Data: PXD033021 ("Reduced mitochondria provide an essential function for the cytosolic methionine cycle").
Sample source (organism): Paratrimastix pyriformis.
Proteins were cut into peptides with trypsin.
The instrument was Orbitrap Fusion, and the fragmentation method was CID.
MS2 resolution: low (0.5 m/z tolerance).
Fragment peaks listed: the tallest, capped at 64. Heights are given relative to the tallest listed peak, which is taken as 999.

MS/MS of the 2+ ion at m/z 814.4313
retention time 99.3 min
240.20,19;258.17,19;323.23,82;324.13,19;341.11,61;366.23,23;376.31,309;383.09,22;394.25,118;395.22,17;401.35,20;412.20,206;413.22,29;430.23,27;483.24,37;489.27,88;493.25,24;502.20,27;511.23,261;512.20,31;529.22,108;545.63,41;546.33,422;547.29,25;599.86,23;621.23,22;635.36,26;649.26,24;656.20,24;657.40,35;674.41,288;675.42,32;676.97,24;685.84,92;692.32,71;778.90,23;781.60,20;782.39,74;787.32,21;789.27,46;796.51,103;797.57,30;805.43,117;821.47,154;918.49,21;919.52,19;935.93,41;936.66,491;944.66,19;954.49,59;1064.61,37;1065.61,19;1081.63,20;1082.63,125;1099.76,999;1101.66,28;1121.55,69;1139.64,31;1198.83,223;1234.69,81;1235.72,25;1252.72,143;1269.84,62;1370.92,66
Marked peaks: {"376.31": "y1 +K[TMT6plex]", "489.27": "y2 +L", "546.33": "y3 +G", "821.47": "y5 +FQ", "936.66": "y6 +D", "1099.76": "y7 +Y", "1198.83": "y8 +V", "599.86": "y8^2", "1269.84": "y9 +A", "635.36": "y9^2", "1370.92": "y10 +T", "685.84": "y10^2", "258.17": "b2 +EQ", "430.23": "b4 +TA", "529.22": "b5 +V", "692.32": "b6 +Y", "954.49": "b8 +DF", "1082.63": "b9 +Q", "1139.64": "b10 +G", "1252.72": "b11 +L", "657.40": "y4-NH3", "918.49": "y6-H2O", "1081.63": "y7-H2O", "240.20": "b2-H2O", "341.11": "b3-H2O", "412.20": "b4-H2O", "511.23": "b5-H2O", "789.27": "b7-H2O", "1064.61": "b9-H2O", "1121.55": "b10-H2O", "1234.69": "b11-H2O", "674.41": "y4 or b6-H2O", "805.43": "precursor-H2O^2", "547.29": "y3 isotope"}
Likeliest peptide: EQTAVYDFQGLK[TMT6plex] [secure, 99%]
Modifications: a TMT 6/10/11-plex tag on K12
Chemical formula: C71[13C]4H115N16[15N]O23
Monoisotopic mass: 1626.8456 Da
Error: +1.5 ppm
Intensity explained: 82%
Bonds covered: 10 of 11
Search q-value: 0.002
Measured neutral mass: 1626.848 Da
Residues the ladder does not order: E1-Q2